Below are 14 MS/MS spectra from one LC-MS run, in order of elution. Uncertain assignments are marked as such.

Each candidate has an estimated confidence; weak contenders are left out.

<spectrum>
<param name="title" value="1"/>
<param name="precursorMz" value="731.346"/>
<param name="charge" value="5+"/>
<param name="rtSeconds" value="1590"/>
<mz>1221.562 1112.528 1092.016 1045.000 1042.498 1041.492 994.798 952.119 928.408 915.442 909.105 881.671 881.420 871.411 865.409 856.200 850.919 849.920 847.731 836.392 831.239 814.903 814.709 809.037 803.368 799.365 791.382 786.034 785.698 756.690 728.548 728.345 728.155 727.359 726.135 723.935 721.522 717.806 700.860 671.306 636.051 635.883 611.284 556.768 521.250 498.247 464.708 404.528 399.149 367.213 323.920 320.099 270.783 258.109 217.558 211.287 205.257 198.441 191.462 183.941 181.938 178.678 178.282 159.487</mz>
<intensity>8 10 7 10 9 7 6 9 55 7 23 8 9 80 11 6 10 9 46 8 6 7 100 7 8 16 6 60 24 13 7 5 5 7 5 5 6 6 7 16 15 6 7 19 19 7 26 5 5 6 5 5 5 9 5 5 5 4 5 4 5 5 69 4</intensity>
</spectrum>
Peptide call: MPEEAIQEIAVSSSEEQEQHHHQNEVQQRPK
Reliability: 90%
Calculated monoisotopic mass: 3651.6972 Da; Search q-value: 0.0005; Protein match: Cell division protein FtsA (ftsA, P28264)
Interpreted peaks:
814.709 → y20(3+)
871.411 → y22(3+)
786.034 → y19(3+) M+1
928.408 → b8
847.731 → y21(3+)
785.698 → y19(3+)
909.105 → y23(3+)
671.306 → b6
799.365 → b7
756.690 → y18(3+)
1112.528 → b10
258.109 → QE internal
952.119 → y24(3+)
1221.562 → y20(2+)
1041.492 → b9
700.860 → y11(2+)
994.798 → y25(3+)

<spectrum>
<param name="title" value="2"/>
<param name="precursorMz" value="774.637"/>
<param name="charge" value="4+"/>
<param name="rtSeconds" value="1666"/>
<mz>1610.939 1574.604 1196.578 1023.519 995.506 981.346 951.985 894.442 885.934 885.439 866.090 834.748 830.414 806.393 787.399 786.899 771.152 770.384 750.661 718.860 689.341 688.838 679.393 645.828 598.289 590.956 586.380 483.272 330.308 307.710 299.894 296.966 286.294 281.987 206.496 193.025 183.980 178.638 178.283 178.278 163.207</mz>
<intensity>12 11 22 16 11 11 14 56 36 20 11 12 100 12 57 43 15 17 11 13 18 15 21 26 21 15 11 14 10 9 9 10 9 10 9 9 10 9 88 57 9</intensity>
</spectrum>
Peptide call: VHVFPVQEDGSLQSPVSEAAHTGKGPHER
Reliability: 90%
Calculated monoisotopic mass: 3094.5221 Da; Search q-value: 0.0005; Protein match: 6-phosphogluconolactonase (pgl, O34499)
Interpreted peaks:
830.414 → y16(2+)
787.399 → y15(2+) M+1
894.442 → y17(2+)
786.899 → y15(2+)
885.934 → y17-17(2+)
645.828 → b12-18(2+)
598.289 → b11(2+)
679.393 → b6
885.439 → y17-18(2+)
689.341 → y13(2+) M+1
770.384 → precursor-17(4+)
688.838 → y13(2+)
483.272 → b4
718.860 → b13(2+)
806.393 → y23(3+)

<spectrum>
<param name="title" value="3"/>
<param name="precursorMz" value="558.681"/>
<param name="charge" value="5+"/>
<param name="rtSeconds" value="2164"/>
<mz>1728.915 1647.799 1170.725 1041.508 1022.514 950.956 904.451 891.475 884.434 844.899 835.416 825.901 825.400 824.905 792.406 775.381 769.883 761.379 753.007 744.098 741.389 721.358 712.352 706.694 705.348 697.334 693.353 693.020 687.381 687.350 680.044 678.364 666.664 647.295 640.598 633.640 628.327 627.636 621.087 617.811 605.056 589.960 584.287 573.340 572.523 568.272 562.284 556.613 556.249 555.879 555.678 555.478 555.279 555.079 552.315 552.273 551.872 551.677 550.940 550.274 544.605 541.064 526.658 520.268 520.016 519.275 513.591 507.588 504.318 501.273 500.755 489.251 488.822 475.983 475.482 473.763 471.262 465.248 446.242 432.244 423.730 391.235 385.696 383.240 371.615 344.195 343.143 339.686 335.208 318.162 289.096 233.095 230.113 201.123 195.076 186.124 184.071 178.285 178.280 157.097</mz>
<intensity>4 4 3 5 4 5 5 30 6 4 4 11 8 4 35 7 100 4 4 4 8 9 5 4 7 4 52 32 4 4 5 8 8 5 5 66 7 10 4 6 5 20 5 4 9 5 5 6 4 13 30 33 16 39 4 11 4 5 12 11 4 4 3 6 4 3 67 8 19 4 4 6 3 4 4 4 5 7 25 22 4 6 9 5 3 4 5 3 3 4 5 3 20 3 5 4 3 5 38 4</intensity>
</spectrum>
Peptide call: KVYIC[+71.0371]NVMTQPGETLHYTAADHVK
Reliability: 90%
Protein match: Gluconeogenesis factor (mgfK, O06974)
Interpreted peaks:
769.883 → y14(2+)
513.591 → y14(3+)
633.640 → y17(3+)
555.079 → precursor-18(5+)
792.406 → b6
555.478 → precursor-17(5+) M+1
891.475 → b7
555.678 → precursor-17(5+) M+2
446.242 → b7(2+)
589.960 → y16(3+)
230.113 → TQ internal
504.318 → b4
555.279 → precursor-17(5+)
555.879 → precursor-17(5+) M+3
825.901 → y15-17(2+) M+1
552.273 → y5-17
721.358 → y13(2+)
666.664 → y18(3+)
741.389 → y7
825.400 → y15-17(2+)
678.364 → b5
628.327 → y11(2+)
775.381 → b6-17
884.434 → y16(2+)
391.235 → b3
1041.508 → y9
289.096 → C[+71.0371]N internal
383.240 → y3
562.284 → b9(2+)
712.352 → y13-18(2+)
904.451 → y8
1022.514 → b8
824.905 → y15-18(2+)
339.686 → b5(2+)
233.095 → MT internal

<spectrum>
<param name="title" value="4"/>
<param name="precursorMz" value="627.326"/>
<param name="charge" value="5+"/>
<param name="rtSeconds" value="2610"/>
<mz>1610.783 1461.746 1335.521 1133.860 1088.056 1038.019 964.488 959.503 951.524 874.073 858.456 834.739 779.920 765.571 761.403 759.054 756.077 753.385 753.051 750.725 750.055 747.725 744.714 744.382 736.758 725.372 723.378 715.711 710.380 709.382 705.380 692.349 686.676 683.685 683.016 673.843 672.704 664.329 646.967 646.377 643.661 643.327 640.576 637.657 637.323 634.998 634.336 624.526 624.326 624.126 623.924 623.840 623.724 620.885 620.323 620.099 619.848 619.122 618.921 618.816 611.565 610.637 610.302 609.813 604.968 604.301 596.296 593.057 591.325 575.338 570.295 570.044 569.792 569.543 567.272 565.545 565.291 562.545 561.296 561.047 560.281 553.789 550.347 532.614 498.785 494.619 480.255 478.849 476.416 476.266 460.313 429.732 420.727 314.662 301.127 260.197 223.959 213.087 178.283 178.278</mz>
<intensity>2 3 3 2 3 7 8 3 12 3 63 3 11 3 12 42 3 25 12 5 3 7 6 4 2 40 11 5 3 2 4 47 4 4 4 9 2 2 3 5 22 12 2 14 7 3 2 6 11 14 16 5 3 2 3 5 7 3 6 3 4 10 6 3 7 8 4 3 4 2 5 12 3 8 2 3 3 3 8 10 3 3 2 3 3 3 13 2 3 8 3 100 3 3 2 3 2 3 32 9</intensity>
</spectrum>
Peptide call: KPNGAKPGFVTYDSQHTVFVTPDADTVIK
Reliability: 90%
Calculated monoisotopic mass: 3131.5928 Da; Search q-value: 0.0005; Protein match: Rqc2 homolog RqcH (rqcH, O34693)
Interpreted peaks:
429.732 → y8(2+)
858.456 → y8
692.349 → b19(3+)
759.054 → b21(3+)
725.372 → b20(3+)
643.661 → b18(3+) M+1
623.924 → precursor-17(5+)
624.126 → precursor-17(5+) M+1
480.255 → y9(2+)
761.403 → y7
643.327 → b18(3+)
624.326 → precursor-17(5+) M+2
610.637 → b17(3+) M+1
964.488 → b18(2+)
1038.019 → b19(2+)
610.302 → b17(3+)
624.526 → precursor-17(5+) M+3
646.377 → y6
744.382 → y7-17
420.727 → y8-18(2+)
213.087 → PD internal
623.724 → precursor-18(5+)
498.785 → b10(2+)
260.197 → y2
460.313 → y4
959.503 → y9
575.338 → y5

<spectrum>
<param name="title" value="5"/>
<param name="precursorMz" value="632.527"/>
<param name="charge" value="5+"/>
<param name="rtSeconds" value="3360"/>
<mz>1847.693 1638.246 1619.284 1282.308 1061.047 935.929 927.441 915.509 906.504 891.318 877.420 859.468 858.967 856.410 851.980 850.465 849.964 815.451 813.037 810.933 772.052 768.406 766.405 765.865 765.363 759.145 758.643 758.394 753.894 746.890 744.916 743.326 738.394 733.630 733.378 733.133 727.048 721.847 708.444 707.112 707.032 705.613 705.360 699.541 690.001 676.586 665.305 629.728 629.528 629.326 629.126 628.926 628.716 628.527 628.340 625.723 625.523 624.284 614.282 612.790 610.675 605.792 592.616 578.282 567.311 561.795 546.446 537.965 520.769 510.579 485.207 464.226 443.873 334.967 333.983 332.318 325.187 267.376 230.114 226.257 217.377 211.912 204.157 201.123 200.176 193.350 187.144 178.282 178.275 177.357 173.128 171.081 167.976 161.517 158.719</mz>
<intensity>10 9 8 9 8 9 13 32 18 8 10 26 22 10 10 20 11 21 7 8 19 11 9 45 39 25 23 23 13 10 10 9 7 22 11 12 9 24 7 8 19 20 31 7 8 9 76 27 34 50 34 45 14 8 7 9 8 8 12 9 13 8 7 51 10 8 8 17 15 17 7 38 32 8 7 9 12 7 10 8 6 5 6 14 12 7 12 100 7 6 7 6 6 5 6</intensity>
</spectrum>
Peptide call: GATIIITSHHKEDIISLC[+71.0371]DIALEMNHGR
Reliability: 90%
Protein match: Uncharacterized ABC transporter ATP-binding protein YybJ (yybJ, P37494)
Interpreted peaks:
665.305 → y11(2+)
578.282 → y10(2+)
629.326 → precursor-17(5+) M+1
628.926 → precursor-18(5+)
765.865 → y13(2+) M+1
765.363 → y13(2+)
464.226 → y8(2+)
629.126 → precursor-17(5+)
629.528 → precursor-17(5+) M+2
915.509 → b17(2+)
443.873 → y11(3+)
629.728 → precursor-17(5+) M+3
859.468 → b16(2+) M+1
721.847 → y12(2+)
858.967 → b16(2+)
815.451 → b15(2+)
850.465 → b16-18(2+) M+1
707.032 → b19(3+)
906.504 → b17-18(2+)
510.579 → y13(3+)
520.769 → y9(2+)
610.675 → b17(3+)
927.441 → y8
614.282 → y5
325.187 → b4-18
849.964 → b16-18(2+)
768.406 → b21(3+)
230.114 → b3
856.410 → y7
743.326 → y6

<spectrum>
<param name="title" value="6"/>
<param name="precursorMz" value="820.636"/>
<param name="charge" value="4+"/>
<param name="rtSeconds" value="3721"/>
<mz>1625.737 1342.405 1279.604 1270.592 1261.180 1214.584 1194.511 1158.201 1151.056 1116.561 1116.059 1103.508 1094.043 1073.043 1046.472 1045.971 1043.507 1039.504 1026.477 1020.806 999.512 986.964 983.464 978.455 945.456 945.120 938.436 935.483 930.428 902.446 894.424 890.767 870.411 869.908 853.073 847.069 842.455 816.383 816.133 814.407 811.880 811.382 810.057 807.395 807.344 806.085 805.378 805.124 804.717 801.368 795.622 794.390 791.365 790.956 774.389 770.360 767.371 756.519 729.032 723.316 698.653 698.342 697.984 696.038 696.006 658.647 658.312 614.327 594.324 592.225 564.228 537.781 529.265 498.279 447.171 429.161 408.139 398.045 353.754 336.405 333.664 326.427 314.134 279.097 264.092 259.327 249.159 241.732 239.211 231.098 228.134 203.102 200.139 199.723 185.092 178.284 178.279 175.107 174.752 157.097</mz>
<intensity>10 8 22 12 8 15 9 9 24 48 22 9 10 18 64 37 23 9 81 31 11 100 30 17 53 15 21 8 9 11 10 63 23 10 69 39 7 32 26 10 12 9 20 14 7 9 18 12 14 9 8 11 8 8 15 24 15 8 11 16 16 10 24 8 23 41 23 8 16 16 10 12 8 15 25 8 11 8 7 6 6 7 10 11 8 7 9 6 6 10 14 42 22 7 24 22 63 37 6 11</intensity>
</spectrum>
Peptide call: TTEDYIEQDVLPHIDDIENHQFEHSVR
Reliability: 99%
Calculated monoisotopic mass: 3278.5116 Da; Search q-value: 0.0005; Protein match: Probable acyl-CoA dehydrogenase (fadE, O32176)
Interpreted peaks:
986.964 → y16(2+)
1026.477 → y25(3+)
853.073 → y21(3+)
890.767 → y22(3+)
203.102 → b2
658.647 → y16(3+) M+1
175.107 → a2
816.383 → precursor-17(4+)
983.464 → y24(3+)
816.133 → precursor-18(4+)
447.171 → b4
185.092 → b2-18
658.312 → y16(3+)
1043.507 → y17(2+)
696.006 → y17(3+)
938.436 → y15(2+)
810.057 → y20(3+)
978.455 → y16-17(2+)
592.225 → b5-18
723.316 → b6
945.120 → y23(3+)
767.371 → y19(3+)
498.279 → y4
774.389 → y6
1214.584 → y20(2+)
1270.592 → y21-17(2+)
408.139 → EDY internal
279.097 → DY internal
729.032 → y18(3+)
902.446 → y7
869.908 → y14(2+)
698.342 → y11(2+)
314.134 → b3-18
231.098 → TE internal
1625.737 → y13
1039.504 → y8
1194.511 → b10
429.161 → b4-18

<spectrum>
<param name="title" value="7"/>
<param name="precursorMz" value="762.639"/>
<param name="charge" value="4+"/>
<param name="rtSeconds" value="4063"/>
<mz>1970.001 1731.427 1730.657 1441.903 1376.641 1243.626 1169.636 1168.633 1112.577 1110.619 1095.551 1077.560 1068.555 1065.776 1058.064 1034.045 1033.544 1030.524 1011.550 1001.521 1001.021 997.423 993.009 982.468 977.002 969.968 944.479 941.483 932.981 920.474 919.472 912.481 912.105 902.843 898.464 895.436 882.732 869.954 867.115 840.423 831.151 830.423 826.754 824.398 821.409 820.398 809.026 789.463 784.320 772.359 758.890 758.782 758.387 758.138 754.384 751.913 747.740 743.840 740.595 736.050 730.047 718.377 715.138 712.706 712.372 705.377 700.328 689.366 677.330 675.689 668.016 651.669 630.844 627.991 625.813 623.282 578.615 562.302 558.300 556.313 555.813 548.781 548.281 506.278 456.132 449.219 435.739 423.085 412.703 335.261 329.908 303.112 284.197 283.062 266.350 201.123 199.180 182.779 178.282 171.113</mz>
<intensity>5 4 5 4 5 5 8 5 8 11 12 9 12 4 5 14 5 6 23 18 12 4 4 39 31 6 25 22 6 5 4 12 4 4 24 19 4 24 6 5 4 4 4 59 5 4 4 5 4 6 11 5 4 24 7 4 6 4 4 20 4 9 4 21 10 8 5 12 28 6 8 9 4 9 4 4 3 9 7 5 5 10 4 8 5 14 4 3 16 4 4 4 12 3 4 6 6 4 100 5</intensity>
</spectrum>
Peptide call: VADERDLLIVEENKQEALSAFDIC[+71.0371]QK
Reliability: 75%
Also possible: VADERDLLVIEENKQEALSAFDIC[+71.0371]QK (15%)
Interpreted peaks, taking the likeliest candidate:
824.398 → y6
982.468 → y8
977.002 → b17(2+)
677.330 → y5
758.138 → precursor-18(4+)
941.483 → b16(2+)
895.436 → y7
412.703 → y6(2+)
449.219 → y3
1095.551 → y9
912.481 → b8
689.366 → b18(3+)
562.302 → y4
718.377 → b19(3+)
651.669 → b17(3+)
627.991 → b16(3+)
1112.577 → b20(2+)
867.115 → b23(3+)
201.123 → LS internal
171.113 → b2
1243.626 → b22(2+)
1033.544 → b18(2+)
548.281 → y9(2+)
758.387 → precursor-17(4+)
303.112 → C[+71.0371]Q internal

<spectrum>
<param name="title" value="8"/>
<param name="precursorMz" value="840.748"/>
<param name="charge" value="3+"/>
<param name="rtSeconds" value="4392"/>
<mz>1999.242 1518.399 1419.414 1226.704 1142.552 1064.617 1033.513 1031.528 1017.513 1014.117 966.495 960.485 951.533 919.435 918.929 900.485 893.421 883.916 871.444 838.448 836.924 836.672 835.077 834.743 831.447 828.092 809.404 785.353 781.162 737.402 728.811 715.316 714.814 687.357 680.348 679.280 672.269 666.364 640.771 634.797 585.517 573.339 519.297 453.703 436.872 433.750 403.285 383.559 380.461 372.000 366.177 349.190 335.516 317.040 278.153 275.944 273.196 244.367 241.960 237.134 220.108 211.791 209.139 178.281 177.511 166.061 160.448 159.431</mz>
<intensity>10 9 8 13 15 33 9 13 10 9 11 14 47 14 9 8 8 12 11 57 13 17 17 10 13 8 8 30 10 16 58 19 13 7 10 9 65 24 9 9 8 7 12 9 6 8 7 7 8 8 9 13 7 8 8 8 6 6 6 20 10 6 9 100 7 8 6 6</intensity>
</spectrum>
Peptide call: VHEAYHTEM[Oxidation]NDILLTAFGLAMK
Reliability: 99%
Calculated monoisotopic mass: 2519.2189 Da; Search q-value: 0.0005; Protein match: Surfactin synthase subunit 1 (srfAA, P27206)
Interpreted peaks:
672.269 → b11(2+)
728.811 → b12(2+)
838.448 → y8
951.533 → y9
1064.617 → y10
785.353 → b13(2+)
666.364 → y6
237.134 → b2
835.077 → precursor-17(3+)
737.402 → y7
1142.552 → y20(2+)
919.435 → b16-18(2+) M+1
349.190 → y3
519.297 → y5
834.743 → precursor-18(3+)
366.177 → b3
918.929 → b16-18(2+)
209.139 → a2
1033.513 → y18-18(2+)
278.153 → y2

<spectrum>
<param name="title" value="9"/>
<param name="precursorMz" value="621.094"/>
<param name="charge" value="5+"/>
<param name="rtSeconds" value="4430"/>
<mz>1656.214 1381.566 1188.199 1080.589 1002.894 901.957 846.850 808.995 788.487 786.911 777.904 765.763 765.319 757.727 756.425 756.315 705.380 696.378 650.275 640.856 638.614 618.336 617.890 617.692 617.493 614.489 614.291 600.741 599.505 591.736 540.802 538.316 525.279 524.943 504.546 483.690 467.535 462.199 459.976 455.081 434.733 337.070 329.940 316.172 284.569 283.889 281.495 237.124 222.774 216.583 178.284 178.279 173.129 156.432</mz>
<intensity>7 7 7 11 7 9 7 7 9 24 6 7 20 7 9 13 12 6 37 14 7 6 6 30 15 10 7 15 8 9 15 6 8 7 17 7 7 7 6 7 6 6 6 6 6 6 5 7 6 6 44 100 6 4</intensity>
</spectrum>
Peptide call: AYNHDM[Oxidation]HDSLVTEYETVYETLDALKK
Reliability: 90%
Calculated monoisotopic mass: 3100.4335 Da; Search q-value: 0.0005; Protein match: Pyrophosphatase PpaX (ppaX, Q9JMQ2)
Interpreted peaks:
650.275 → b11(2+)
617.692 → precursor-17(5+)
786.911 → y13(2+)
765.319 → b13(2+)
600.741 → b10(2+)
617.493 → precursor-18(5+)
540.802 → y9(2+)
640.856 → y11(2+)
756.315 → b13-18(2+)
705.380 → y12(2+)
1080.589 → y9
901.957 → y15(2+)
591.736 → b10-18(2+)
788.487 → y7
525.279 → y13(3+) M+1
524.943 → y13(3+)
846.850 → b14(2+)
467.535 → b12(3+)
777.904 → y13-18(2+)
696.378 → y12-18(2+)
617.890 → precursor-17(5+) M+1

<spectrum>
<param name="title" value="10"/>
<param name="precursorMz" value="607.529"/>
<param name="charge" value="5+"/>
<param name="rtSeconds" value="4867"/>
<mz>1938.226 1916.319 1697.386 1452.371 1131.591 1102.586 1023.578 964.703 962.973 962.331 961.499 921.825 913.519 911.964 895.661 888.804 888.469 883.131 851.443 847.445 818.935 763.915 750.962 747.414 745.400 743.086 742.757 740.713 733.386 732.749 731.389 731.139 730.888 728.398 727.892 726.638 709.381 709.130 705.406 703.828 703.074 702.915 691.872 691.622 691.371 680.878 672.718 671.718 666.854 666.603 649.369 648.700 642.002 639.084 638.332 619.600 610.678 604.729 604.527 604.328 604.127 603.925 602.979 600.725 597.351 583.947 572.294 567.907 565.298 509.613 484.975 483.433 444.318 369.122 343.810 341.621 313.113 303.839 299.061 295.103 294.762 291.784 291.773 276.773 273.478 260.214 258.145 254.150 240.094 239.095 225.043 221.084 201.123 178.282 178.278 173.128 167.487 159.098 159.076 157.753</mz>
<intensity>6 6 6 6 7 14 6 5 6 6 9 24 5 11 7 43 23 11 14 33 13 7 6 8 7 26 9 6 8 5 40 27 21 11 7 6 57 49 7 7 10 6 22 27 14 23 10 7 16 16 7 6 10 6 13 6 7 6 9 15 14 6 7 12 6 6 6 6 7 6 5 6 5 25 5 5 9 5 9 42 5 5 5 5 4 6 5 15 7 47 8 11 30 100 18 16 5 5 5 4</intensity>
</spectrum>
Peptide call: LSAVLERLTEVEGFEQFLHRTFVGQK
Reliability: 90%
Calculated monoisotopic mass: 3032.6084 Da; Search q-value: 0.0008; Protein match: 2-oxoglutarate dehydrogenase E1 component (odhA, P23129)
Interpreted peaks:
888.804 → y22(3+) M+1
847.445 → y14(2+)
201.123 → b2
888.469 → y22(3+)
680.878 → y11(2+)
173.128 → a2
604.328 → precursor-17(5+) M+1
254.150 → b3-18
604.127 → precursor-17(5+)
818.935 → y13(2+)
911.964 → y15(2+)
604.527 → precursor-17(5+) M+2
961.499 → y16(2+)
565.298 → y14(3+)
763.915 → b14-18(2+)
745.400 → y12(2+)
597.351 → b11-18(2+)
603.925 → precursor-18(5+)
604.729 → precursor-17(5+) M+3
258.145 → y2-17

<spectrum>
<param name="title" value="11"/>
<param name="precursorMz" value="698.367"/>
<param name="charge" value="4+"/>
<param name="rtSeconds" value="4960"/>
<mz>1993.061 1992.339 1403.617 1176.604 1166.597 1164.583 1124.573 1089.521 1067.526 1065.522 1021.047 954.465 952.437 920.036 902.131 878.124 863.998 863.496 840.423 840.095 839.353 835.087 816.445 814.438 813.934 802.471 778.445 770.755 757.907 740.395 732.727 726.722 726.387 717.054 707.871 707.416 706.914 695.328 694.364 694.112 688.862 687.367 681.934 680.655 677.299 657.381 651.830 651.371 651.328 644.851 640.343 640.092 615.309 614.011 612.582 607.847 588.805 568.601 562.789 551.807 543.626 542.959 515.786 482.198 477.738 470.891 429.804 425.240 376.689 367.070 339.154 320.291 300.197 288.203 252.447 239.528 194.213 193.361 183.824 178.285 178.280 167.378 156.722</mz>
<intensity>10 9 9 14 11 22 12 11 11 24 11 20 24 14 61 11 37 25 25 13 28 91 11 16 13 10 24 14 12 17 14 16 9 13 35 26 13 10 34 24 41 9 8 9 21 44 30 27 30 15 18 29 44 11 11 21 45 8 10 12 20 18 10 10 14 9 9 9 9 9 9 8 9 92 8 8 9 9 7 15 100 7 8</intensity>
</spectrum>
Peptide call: TDQHLEDLIVHIVTPLVDHPDDIR
Reliability: 99%
Calculated monoisotopic mass: 2789.4348 Da; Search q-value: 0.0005; Protein match: RNA-binding protein KhpA (khpA, O31738)
Interpreted peaks:
288.203 → y2
835.087 → b22(3+)
588.805 → y10(2+)
615.309 → y5
688.862 → y12(2+)
707.871 → b12(2+)
694.364 → precursor-17(4+) M+1
651.830 → b11(2+) M+1
651.328 → b11(2+)
839.353 → b7
651.371 → y17(3+)
952.437 → b8
1065.522 → b9
694.112 → precursor-17(4+)
1164.583 → b10
542.959 → y14(3+)
814.438 → y14(2+) M+1
1176.604 → y10
732.727 → y19(3+)
813.934 → y14(2+)
482.198 → b4
425.240 → PLVD internal
376.689 → y6(2+)

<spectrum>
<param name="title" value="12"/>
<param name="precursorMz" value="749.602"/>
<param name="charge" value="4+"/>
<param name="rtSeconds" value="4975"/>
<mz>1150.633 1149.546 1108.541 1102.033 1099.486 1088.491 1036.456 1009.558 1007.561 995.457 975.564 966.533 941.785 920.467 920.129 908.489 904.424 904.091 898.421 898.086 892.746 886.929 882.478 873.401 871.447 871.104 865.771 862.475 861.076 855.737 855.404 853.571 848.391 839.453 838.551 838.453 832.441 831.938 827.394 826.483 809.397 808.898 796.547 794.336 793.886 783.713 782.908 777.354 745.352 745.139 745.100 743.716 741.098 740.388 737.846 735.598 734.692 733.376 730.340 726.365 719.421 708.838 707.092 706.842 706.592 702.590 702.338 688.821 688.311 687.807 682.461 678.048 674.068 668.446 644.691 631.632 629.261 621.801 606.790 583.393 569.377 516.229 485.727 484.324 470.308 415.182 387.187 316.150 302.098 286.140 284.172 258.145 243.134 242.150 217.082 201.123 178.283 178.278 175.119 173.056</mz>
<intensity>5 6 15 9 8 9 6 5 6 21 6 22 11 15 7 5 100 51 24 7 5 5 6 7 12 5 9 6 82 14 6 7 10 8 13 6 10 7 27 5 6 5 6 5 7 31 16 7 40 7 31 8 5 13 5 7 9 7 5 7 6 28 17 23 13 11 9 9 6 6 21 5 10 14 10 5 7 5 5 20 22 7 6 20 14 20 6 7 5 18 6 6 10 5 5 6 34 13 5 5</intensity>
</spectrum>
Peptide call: GDIETMFDEAGDRLTHVLFADTYNHK
Reliability: 90%
Calculated monoisotopic mass: 2994.3818 Da; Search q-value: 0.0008; Protein match: Protein IolH (iolH, P42418)
Interpreted peaks:
904.424 → y23(3+) M+1
861.076 → y22(3+)
904.091 → y23(3+)
745.352 → precursor-17(4+)
745.100 → precursor-18(4+)
783.713 → y20(3+)
827.394 → y21(3+)
706.842 → y24(4+) M+1
995.457 → y8
415.182 → b4
286.140 → b3
707.092 → y24(4+) M+2
1108.541 → y9
706.592 → y24(4+)
941.785 → y24(3+)
848.391 → y7
734.692 → y19(3+)
777.354 → y6
516.229 → b5
629.261 → b6-18
387.187 → a4
284.172 → y2
258.145 → a3
794.336 → b7
173.056 → b2

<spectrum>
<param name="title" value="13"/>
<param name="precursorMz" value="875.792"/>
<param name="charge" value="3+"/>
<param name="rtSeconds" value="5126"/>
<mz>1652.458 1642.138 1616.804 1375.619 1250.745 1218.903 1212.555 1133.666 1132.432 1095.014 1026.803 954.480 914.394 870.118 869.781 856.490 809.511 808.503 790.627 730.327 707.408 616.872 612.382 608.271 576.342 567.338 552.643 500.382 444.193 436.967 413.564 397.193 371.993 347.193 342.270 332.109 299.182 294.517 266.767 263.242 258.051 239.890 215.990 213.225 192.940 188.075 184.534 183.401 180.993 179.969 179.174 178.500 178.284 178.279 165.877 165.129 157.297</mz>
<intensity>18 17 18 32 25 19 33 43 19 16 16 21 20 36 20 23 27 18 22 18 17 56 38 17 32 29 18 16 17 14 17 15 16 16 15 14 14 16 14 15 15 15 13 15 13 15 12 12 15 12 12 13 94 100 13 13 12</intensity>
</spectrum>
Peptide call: RLSLAAPVLETVYANLQM[Oxidation]YEAEK
Reliability: 90%
Calculated monoisotopic mass: 2624.3520 Da; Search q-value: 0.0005; Protein match: Uncharacterized oxidoreductase YkpB (ykpB, O31717)
Interpreted peaks:
616.872 → b12-18(2+)
1133.666 → b11-18
612.382 → b6
870.118 → precursor-17(3+)
1212.555 → y10
1375.619 → y11
576.342 → b11(2+)
567.338 → b11-18(2+)
1250.745 → b12
856.490 → b16(2+)
914.394 → y7
869.781 → precursor-18(3+)
808.503 → b8
707.408 → b13(2+)
347.193 → y3

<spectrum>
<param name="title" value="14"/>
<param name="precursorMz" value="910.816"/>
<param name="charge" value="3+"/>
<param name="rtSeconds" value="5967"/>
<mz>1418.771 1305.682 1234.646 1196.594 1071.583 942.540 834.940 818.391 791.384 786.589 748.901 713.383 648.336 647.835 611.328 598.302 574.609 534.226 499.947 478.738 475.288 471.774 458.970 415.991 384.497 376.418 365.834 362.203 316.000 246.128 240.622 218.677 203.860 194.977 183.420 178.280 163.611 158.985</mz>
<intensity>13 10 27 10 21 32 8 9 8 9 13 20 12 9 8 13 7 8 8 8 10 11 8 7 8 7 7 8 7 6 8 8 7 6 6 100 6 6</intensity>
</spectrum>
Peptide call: GLAGLSEEQVAASVIAYEPIWAIGTGK
Reliability: 90%
Calculated monoisotopic mass: 2729.4276 Da; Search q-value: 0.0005; Protein match: Triosephosphate isomerase (tpiA, P27876)
Interpreted peaks:
942.540 → y9
1234.646 → y11
1071.583 → y10
1418.771 → y13
471.774 → y9(2+)
1305.682 → y12
475.288 → y5
362.203 → y4

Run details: Species sampled: Bacillus subtilis subsp. subtilis str. 168. Experimental condition: strain: 168; material: cells, soluble proteome; treatment: in-cell crosslinking with DSSO; extract: crosslinked peptides enriched by cation exchange and size exclusion chromatography. Protease used: trypsin. MS used: Orbitrap Fusion Lumos.